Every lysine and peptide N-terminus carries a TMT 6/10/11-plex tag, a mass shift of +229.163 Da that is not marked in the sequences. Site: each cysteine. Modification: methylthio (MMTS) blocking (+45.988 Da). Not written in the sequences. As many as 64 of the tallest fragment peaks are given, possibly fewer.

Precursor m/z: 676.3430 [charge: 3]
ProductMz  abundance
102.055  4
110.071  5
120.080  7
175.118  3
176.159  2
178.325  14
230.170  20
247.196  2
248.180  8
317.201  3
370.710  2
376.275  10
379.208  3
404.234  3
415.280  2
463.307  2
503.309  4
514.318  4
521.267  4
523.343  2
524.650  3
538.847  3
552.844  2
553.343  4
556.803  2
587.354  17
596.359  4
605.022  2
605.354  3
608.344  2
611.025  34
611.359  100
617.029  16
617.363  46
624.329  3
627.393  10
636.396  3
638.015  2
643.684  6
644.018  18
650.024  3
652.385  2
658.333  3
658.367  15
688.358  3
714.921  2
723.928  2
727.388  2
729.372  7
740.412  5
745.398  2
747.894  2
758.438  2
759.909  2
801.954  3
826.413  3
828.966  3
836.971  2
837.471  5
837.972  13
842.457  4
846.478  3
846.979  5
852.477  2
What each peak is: 175.12 [y1 +R]; 379.21 [y3 +FG]; 317.20 [b1 +S]; 404.23 [b2 +S]; 503.31 [b5++ +PFK]; 552.84 [b6++ +V]; 658.37 [y6-H3PO4]; 587.35 [b7-H3PO4++]; 643.68 [p-H3PO4+++]; 120.08 [imm. F]; 230.17 [intact tag]
What it could be:
* SSPFKVS(ph)PLS(ph)FGR - 90%
Modified residues: phosphorylation on S7 and phosphorylation on S10 | Elemental formula: C81[13C]8H143N19[15N]2O28P2 | Calculated mass: 2026.0096 Da | Precursor mass error: -1.2 ppm | Share of listed intensity explained: 18% | Cleavages seen: 6 of 12 | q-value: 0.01 | Species: Mus musculus

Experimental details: Organism of origin: Mus musculus. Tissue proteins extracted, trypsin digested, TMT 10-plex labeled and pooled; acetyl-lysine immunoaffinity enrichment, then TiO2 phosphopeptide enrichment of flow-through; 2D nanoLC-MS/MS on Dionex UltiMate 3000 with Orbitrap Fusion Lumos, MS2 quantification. Recorded for this sample: strain: C57BL/6J; material: quadriceps muscle; extract: TiO2 phosphopeptide enrichment (acetyl-lysine flow-through); sex: female; mixed groups: young, aged, aged + Corylin, pooled reference. Proteins were subjected to digestion with trypsin. Acquisition was done on Orbitrap Fusion Lumos.